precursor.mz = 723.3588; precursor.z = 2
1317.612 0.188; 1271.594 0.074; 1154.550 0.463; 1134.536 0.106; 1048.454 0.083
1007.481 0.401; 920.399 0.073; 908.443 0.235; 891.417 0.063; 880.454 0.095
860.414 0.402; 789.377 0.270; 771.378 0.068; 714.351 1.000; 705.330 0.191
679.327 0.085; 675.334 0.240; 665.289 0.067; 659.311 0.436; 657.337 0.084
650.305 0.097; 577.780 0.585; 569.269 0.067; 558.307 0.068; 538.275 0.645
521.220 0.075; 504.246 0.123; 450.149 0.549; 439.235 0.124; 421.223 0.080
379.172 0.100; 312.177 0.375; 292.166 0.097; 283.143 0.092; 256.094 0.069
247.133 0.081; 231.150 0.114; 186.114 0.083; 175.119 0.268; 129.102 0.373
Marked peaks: 175.12 [y1], 312.18 [y2], 538.28 [y4], 675.33 [y5], 789.38 [y6], 860.41 [y7], 1007.48 [y8], 504.25 [y8(2+)], 1154.55 [y9], 577.78 [y9(2+)], 1317.61 [y10], 659.31 [y10(2+)], 292.17 [b2], 439.24 [b3], 657.34 [b5], 771.38 [b6], 908.44 [b7], 1134.54 [b9], 1271.59 [b10], 650.31 [y10-18(2+)], 421.22 [b3-18], 891.42 [b7-17], 714.35 [p-18(2+)]
Best match: KYFFANHPEHR (99%)
Monoisotopic mass: 1444.7000 Da
Mass error: +2.1 ppm
Matched intensity: 74%
Cleavages seen: 9 of 10
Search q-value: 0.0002
From protein: GLOBIN domain-containing protein (HPBE_LOCUS21819, A0A183GH14)
Species: Heligmosomoides polygyrus
Precursor neutral mass: 1444.703 Da
Termini: one end was not made by the enzyme

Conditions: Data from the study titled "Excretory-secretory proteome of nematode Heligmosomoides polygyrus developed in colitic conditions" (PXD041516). The sample was obtained from Heligmosomoides polygyrus bakeri. The sample: material: excretory-secretory products; time: L4 stage (6 days post infection). The enzyme used for digestion was trypsin. MS instrument: LTQ Orbitrap Elite.